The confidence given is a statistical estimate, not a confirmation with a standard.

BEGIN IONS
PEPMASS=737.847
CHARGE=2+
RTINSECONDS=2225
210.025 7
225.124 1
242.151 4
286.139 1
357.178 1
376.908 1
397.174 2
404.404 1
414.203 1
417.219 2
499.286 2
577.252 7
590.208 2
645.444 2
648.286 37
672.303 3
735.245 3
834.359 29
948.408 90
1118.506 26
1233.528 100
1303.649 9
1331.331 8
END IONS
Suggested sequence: LQDGINWAC[Carbamidomethyl]GQGR, confident, 99%
Mods: carbamidomethylation on C9 | Monoisotopic mass: 1473.6783 Da | Intensity explained: 90% | Backbone bonds with an ion: 8 of 12 | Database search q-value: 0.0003 | Observed mass: 1473.679 Da | Order not fixed by the main ion series: L1-Q2, G10-R13
Labelled peaks: [(225.124, "b2-NH3"), (242.151, "b2"), (286.139, "DGI internal"), (357.178, "b3"), (397.174, "b4-NH3"), (414.203, "b4"), (417.219, "y4"), (577.252, "y5"), (648.286, "y6"), (672.303, "y12-H2O++"), (834.359, "y7"), (948.408, "y8"), (1118.506, "y10"), (1233.528, "y11")]

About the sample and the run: Proteolysis: trypsin. Data were collected on Q Exactive.